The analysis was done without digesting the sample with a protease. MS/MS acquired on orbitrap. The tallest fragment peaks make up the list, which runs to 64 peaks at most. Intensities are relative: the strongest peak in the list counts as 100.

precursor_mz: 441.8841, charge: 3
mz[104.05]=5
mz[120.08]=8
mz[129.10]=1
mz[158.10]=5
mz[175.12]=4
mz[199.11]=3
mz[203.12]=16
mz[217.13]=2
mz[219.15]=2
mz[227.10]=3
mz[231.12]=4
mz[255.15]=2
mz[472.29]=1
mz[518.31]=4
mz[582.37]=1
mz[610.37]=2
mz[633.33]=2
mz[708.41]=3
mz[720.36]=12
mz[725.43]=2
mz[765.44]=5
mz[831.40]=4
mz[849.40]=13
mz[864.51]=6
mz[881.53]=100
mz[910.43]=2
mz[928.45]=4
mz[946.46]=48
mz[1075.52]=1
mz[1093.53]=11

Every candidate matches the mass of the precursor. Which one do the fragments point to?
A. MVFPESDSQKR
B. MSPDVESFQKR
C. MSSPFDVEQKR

A

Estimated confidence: 0.99
Fragment assignments: y1 at 175.12, y4 at 518.31, y5 at 633.33, y6 at 720.36, y7 at 849.40, y8 at 946.46, y9 at 1093.53, b2 at 231.12, y7-H2O at 831.40, y8-H2O at 928.45, y9-H2O at 1075.52, a2 at 203.12, int(PE-CO) at 199.11, int(PE) at 227.10, immonium M at 104.05, immonium F at 120.08